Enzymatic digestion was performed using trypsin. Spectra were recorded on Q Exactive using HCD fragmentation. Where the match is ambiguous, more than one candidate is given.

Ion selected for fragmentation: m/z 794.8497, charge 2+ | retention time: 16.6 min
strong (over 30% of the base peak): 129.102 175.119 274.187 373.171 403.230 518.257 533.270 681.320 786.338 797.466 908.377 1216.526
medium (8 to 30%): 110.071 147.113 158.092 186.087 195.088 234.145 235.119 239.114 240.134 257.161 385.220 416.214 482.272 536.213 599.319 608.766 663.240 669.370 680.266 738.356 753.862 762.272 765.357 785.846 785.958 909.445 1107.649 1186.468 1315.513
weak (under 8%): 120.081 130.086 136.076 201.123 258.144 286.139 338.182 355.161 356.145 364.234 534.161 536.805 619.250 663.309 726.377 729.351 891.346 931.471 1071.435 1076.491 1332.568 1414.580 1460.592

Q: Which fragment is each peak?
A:
mz,ion
175.119,y1
274.187,y2
403.230,y3
518.257,y4
681.320,y5
533.270,y8^2
1216.526,y9
608.766,y9^2
1460.592,y11
258.144,b2
373.171,b3
680.266,b5
908.377,b7
1071.435,b8
1186.468,b9
1315.513,b10
1414.580,b11
158.092,y1-NH3
257.161,y2-NH3
385.220,y3-H2O
663.309,y5-H2O
240.134,b2-H2O
355.161,b3-H2O
356.145,b3-NH3
663.240,b5-NH3
891.346,b7-NH3
785.846,parent-H2O^2
786.338,parent-NH3^2
536.213,internal DC(triox)RI
136.076,imm. Y

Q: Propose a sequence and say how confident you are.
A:
1. KEDC(triox)RIDYDEVR, probability 90%

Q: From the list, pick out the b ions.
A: b2, b3, b5, b7, b8, b9, b10 and b11.

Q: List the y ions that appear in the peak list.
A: y1, y2, y3, y4, y5, y8, y9 and y11.

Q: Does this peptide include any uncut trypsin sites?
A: Missed after K1 and R5; count 2.